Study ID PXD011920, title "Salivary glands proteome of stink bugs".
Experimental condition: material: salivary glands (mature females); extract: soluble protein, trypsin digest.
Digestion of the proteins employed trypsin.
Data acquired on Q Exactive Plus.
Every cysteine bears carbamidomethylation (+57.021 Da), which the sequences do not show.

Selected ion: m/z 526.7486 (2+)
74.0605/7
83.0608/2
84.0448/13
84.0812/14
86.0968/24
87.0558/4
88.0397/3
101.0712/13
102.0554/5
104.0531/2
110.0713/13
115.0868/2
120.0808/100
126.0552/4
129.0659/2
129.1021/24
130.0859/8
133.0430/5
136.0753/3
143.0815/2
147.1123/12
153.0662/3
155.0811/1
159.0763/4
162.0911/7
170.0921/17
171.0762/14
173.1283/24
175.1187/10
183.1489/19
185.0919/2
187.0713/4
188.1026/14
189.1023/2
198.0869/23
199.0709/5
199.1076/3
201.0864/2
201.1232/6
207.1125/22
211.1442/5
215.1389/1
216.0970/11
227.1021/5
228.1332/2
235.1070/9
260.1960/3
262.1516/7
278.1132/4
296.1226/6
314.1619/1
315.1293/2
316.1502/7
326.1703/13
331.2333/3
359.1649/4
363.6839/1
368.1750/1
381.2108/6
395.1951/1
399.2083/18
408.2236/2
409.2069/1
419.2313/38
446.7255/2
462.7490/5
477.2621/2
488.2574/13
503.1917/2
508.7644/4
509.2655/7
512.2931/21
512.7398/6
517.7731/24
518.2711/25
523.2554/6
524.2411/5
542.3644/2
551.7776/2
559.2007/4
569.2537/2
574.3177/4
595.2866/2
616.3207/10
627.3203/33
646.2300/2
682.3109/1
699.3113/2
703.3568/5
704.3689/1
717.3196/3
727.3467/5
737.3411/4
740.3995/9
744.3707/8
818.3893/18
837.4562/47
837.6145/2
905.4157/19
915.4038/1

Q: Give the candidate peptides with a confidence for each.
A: FSDENEALK
Estimated probability: 0.99

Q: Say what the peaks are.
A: 147.1123 -> y1+ +K, 260.1960 -> y2+ +L, 331.2333 -> y3+ +A, 574.3177 -> y5+ +NE, 703.3568 -> y6+ +E, 818.3893 -> y7+ +D, 905.4157 -> y8+ +S, 235.1070 -> b2+ +FS, 129.1021 -> y1-H2O+, 130.0859 -> y1-NH3+, 207.1125 -> a2+, 315.1293 -> int(NEA), 84.0448 -> imm E-H2O, 84.0812 -> imm K-NH3, 86.0968 -> imm L/I, 87.0558 -> imm N, 88.0397 -> imm D, 102.0554 -> imm E, 120.0808 -> imm F

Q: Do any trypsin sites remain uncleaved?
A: Zero missed sites.

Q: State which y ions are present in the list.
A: y1, y2, y3, y5, y6, y7 and y8.

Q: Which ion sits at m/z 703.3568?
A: You are looking at y6+ at m/z 703.3568, which corresponds to the last 6 residues (ENEALK), charge 1+.

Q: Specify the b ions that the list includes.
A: b2.